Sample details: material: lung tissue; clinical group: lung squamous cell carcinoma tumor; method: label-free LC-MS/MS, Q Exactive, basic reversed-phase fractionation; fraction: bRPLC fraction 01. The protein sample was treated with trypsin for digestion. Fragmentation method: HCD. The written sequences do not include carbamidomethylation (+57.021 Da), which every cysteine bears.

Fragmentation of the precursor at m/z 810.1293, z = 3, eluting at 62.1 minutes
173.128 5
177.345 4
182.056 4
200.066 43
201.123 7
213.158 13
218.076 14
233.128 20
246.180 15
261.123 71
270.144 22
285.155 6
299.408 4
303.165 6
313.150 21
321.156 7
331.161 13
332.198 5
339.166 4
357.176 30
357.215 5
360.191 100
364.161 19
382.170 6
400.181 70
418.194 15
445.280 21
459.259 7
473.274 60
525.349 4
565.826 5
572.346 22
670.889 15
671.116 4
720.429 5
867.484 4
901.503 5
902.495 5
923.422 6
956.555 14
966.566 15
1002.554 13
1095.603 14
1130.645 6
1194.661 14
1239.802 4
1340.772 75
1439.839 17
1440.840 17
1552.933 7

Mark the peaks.
y2 +VK 246.180 | y8 901.503 | y9 +T 1002.554 | y10 +K 1130.645 | y10^2 565.826 | y12 +PL 1340.772 | y12^2 670.889 | y13 +V 1439.839 | y13^2 720.429 | y14 +I 1552.933 | y17^2 +PYV 956.555 | b2 +[Carbamyl]-SS 218.076 | b3 +L 331.161 | b4 +S 418.194 | y3-H2O 357.215 | b2-H2O 200.066 | b3-H2O 313.150 | b4-H2O 400.181 | a3 303.165 | int SL-CO 173.128 | int SL 201.123 | int VI 213.158 | int PY-CO 233.128 | int PY 261.123 | int QEV-H2O 339.166 | int QEV 357.176 | int VPY 360.191 | int VPYV 459.259 | int PYVI 473.274 | int PYVIV 572.346 | y13 iso1 1440.840

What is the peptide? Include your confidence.
[Carbamyl]-SSLSVPYVIVPLKTGLQEVEVK 99%